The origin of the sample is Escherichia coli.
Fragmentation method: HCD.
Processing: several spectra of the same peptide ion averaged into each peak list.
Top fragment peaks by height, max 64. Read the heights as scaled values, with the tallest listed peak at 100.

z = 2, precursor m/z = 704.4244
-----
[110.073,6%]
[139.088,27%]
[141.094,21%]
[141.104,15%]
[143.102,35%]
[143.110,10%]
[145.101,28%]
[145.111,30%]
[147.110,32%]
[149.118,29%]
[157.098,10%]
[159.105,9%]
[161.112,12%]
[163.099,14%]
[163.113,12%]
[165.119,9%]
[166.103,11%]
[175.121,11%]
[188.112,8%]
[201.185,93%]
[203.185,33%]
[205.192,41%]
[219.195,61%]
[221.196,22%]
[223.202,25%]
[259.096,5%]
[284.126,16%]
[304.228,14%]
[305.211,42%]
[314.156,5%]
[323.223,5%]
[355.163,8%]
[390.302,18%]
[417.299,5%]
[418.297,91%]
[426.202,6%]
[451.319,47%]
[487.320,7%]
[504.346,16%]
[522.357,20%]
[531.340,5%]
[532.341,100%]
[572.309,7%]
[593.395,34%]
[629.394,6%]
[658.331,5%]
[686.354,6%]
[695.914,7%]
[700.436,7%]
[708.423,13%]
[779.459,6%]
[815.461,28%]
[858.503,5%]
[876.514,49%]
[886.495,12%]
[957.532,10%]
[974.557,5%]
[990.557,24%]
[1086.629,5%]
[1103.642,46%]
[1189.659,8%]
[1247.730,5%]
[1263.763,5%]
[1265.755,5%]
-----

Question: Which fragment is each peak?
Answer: y1 (451.319) | y2 (522.357) | y3 (593.395) | y4 (708.423) | y5 (779.459) | y6 (876.514) | y7 (990.557) | b1 (418.297) | b2 (532.341) | b3 (629.394) | b4 (700.436) | b5 (815.461) | b6 (886.495) | b7 (957.532) | y6-H2O (858.503) | a1 (390.302) | a2 (504.346) | precursor-NH3++ (695.914) | PAD internal (284.126) | PADA internal (355.163) | PADAA internal (426.202) | intact tag (305.211)

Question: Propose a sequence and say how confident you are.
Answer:
* (+304.21)-LNPADAAK(+304.21) (prob. 0.99)